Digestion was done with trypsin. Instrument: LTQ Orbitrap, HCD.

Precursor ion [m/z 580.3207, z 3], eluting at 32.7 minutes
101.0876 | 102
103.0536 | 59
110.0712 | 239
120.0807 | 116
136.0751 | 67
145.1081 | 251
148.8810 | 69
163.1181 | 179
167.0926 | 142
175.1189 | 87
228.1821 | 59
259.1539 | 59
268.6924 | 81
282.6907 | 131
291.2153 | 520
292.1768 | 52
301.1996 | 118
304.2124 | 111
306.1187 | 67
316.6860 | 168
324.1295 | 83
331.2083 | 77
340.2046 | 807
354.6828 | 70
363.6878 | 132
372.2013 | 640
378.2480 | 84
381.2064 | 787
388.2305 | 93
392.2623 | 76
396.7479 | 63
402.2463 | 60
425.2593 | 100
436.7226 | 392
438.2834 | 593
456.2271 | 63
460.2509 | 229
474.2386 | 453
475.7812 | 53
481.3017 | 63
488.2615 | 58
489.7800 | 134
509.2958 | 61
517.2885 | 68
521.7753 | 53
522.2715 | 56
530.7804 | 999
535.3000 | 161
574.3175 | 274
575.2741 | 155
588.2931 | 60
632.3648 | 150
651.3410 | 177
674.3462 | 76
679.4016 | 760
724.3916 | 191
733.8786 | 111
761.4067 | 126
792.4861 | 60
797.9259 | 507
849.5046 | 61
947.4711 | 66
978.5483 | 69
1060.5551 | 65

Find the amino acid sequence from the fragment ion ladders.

From precursor m/z 580.3207 and charge 3+, the neutral mass comes to 1737.940 Da.

Reading the y ions from the C-terminus, with water plus a proton (19.018) as the start:
y1 291.2153: +272.1975 = K(+144.10)
y2 438.2834: +147.0681 = F
y3 632.3648: +194.0814 = H(+57.02)
y4 761.4067: +129.0419 = E
y 947.4711: +186.0644 = a gap that fits W, or A + D, or E + G (order open)
y 1060.5551: +113.0840 = L/I
Remainder from the last y ion to MH+: 678.39 = an unread stretch

Stepping through the b ions from the N-terminus, beginning from a proton (1.007):
b1 292.1768: +291.1695 = F with the terminal +144.10
b3 679.4016: +387.2248 = a gap that fits D + K(+144.10) (order open)
b4 792.4861: +113.0845 = L/I
b5 849.5046: +57.0185 = G
b6 978.5483: +129.0437 = E

These steps get as far as [iTRAQ4plex]-F(387.2248 Da)LGEEH[Carbamidomethyl]FK[iTRAQ4plex], leaving the gaps open. L stands for leucine or isoleucine, which have the same mass.

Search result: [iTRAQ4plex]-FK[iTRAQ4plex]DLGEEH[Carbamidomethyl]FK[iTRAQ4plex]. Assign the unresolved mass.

K[iTRAQ4plex]D accounts for the 387.2248 gap (calc. 387.224).
The whole peptide comes to 1737.942 Da, against 1737.940 measured.

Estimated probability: 90%
Fragment annotation: 530.7804 (y7++), 340.2046 (b3++), 381.2064 (y4++), 679.4016 (b3), 372.2013 (y4-H2O++), 438.2834 (y2), 291.2153 (y1), 474.2386 (y6++), 436.7226 (y5-H2O++), 574.3175 (parent-H2O+++), 145.1081 (intact tag), 110.0712 (imm H), 724.3916 (y9++), 651.3410 (b8++), 316.6860 (y3++), 632.3648 (y3), 489.7800 (b6++), 282.6907 (b2++), 761.4067 (y4), 120.0807 (imm F), 425.2593 (b5++), 388.2305 (b4-NH3++), 324.1295 (int(EH[Carbamidomethyl])), 978.5483 (b6), 306.1187 (int(EH[Carbamidomethyl]-H2O)), 947.4711 (y6), 1060.5551 (y7), 396.7479 (b4++), 849.5046 (b5), 792.4861 (b4), 588.2931 (y8++), 522.2715 (y7-NH3++), 521.7753 (y7-H2O++), 292.1768 (b1)